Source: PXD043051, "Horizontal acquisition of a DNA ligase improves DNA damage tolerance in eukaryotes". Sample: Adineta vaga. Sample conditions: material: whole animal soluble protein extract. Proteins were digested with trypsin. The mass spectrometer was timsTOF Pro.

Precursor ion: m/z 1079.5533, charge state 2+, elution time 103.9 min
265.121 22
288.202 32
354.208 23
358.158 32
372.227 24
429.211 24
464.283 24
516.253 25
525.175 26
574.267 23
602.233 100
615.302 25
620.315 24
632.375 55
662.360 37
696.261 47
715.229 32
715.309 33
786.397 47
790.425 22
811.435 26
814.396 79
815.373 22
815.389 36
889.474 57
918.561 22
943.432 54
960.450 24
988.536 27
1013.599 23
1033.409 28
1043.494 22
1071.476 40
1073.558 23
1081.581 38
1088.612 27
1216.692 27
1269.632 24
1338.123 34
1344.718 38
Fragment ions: y3 +QPK 372.23 | y5 +FL 632.38 | y7 +QE 889.47 | y8 +V 988.54 | y11 +EQV 1344.72 | b3 +DEL 358.16 | b5 +DE 602.23 | b6 +L 715.31 | b7 +V 814.40 | b8 +E 943.43 | b9 +Q 1071.48 | b11 +VV 1269.63 | a9 1043.49
Likeliest peptide: DELDELVEQVVQEFLQPK
Certainty: 99%
Modified residues: none
Bonds covered: 10 of 17
Neutral mass: 2157.092 Da